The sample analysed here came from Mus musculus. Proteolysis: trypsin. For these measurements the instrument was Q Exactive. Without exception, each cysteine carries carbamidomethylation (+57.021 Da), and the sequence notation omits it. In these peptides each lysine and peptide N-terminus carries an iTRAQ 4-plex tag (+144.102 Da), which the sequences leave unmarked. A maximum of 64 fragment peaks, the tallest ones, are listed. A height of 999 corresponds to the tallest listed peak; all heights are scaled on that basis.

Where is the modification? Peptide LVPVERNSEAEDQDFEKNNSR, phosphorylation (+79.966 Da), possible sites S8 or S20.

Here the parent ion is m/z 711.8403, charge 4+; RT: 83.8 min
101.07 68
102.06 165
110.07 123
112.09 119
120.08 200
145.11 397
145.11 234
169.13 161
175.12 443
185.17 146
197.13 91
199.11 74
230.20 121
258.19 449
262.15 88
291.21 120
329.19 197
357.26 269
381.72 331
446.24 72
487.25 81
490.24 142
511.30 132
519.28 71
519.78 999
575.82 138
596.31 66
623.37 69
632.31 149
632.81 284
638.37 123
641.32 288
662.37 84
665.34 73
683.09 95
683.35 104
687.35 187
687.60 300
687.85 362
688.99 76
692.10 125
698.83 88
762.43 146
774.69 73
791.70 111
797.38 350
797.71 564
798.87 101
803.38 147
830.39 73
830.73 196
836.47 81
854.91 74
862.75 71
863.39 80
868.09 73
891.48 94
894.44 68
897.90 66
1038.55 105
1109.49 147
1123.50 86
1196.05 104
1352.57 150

LVPVERNS(ph)EAEDQDFEKNNSR, modified at S8. With the modification on S8 there is a fit to y5(2+) at 381.72, y7(2+) at 519.78 and y9(2+) at 641.32; with it on S20 there is not.

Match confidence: almost certain, 99%
Fragment assignments:
- 175.12: y1
- 262.15: y2
- 490.24: y4
- 762.43: y5
- 381.72: y5(2+)
- 891.48: y6
- 446.24: y6(2+)
- 1038.55: y7
- 519.78: y7(2+)
- 641.32: y9(2+)
- 698.83: y10(2+)
- 798.87: y12(2+)
- 863.39: y13(2+)
- 258.19: b1
- 357.26: b2
- 632.31: y9-18(2+)
- 632.81: y9-17(2+)
- 897.90: y14-98(2+)
- 511.30: b8-98(2+)
- 575.82: b9-98(2+)
- 854.91: b14-98(2+)
- 230.20: a1
- 687.35: precursor-98(4+)
- 169.13: VP-28 internal
- 197.13: VP internal
- 596.31: PVERN internal
- 101.07: imm. Q
- 102.06: imm. E
- 112.09: imm. R-17
- 120.08: imm. F
- 145.11: cleaved tag
- 687.60: precursor-98(4+) iso1
- 687.85: precursor-98(4+) iso2